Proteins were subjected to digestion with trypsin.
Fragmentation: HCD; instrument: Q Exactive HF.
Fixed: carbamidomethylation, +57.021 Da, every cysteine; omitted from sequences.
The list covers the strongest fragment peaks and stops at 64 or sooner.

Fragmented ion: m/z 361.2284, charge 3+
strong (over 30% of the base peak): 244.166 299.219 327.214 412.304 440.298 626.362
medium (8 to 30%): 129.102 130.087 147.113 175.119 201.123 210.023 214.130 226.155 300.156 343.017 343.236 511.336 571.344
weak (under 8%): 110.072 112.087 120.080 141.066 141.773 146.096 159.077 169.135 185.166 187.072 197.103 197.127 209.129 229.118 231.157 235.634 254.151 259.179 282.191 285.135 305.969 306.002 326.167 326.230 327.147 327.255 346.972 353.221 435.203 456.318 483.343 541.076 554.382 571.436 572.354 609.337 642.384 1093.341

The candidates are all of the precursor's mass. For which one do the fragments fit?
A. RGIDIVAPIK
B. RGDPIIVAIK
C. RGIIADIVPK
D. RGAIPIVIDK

C: RGIIADIVPK. Matched b and y ion counts: 3 for A, 2 for B, 11 for C and 2 for D.

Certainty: almost certain, 99%
Annotated peaks:
- 112.087: imm. R-17
- 129.102: y1-18
- 130.087: y1-17
- 147.113: y1
- 159.077: internal AD-28
- 169.135: internal VP-28
- 187.072: internal AD
- 197.103: b2-17
- 197.127: internal VP
- 201.123: internal DI-28
- 214.130: b2
- 226.155: y2-18
- 229.118: internal DI
- 244.166: y2
- 299.219: a3
- 300.156: internal IAD
- 327.214: b3
- 343.236: y3
- 412.304: a4
- 440.298: b4
- 456.318: y4
- 483.343: a5
- 511.336: b5
- 571.344: y5
- 609.337: b6-17
- 626.362: b6
- 642.384: y6